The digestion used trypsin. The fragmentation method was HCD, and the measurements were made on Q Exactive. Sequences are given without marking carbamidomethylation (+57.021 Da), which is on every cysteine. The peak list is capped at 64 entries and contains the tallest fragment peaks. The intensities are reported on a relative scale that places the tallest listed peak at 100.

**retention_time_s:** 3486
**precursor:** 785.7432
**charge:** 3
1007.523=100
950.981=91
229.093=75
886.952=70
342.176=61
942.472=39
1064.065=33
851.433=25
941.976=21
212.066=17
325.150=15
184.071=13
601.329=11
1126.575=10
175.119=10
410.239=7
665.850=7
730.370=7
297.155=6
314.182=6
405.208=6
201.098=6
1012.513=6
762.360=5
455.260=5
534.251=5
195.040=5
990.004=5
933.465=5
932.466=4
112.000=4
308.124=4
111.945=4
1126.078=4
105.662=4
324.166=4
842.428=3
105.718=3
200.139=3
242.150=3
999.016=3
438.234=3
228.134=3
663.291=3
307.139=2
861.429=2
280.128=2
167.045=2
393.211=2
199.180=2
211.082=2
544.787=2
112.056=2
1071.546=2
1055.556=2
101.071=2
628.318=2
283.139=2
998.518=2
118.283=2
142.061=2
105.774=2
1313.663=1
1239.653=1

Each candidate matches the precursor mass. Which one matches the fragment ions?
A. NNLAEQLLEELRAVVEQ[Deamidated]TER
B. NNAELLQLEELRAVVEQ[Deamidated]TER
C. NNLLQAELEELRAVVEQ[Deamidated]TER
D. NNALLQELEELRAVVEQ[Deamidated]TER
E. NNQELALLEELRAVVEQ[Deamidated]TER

C
b and y ion matches: 15 for A, 13 for B, 19 for C, 14 for D and 13 for E.

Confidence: 99%
Peak assignments:
y1	175.119
y3	405.208
y4	534.251
y5	663.291
y6	762.360
y7	861.429
y8	932.466
y9²⁺	544.787
y10²⁺	601.329
y11²⁺	665.850
y12²⁺	730.370
y14²⁺	851.433
y15²⁺	886.952
y16²⁺	950.981
y17²⁺	1007.523
y18²⁺	1064.065
b2	229.093
b3	342.176
b4	455.260
y9-NH3	1071.546
y11-NH3	1313.663
y14-H2O²⁺	842.428
y16-H2O²⁺	941.976
y16-NH3²⁺	942.472
y17-H2O²⁺	998.518
y17-NH3²⁺	999.016
y18-NH3²⁺	1055.556
b2-H2O	211.082
b2-NH3	212.066
b3-H2O	324.166
b3-NH3	325.150
b4-NH3	438.234
a2	201.098
a3	314.182
NL-CO internal	200.139
NL internal	228.134
LQ internal	242.150
Q immonium	101.071
y8 M+1	933.465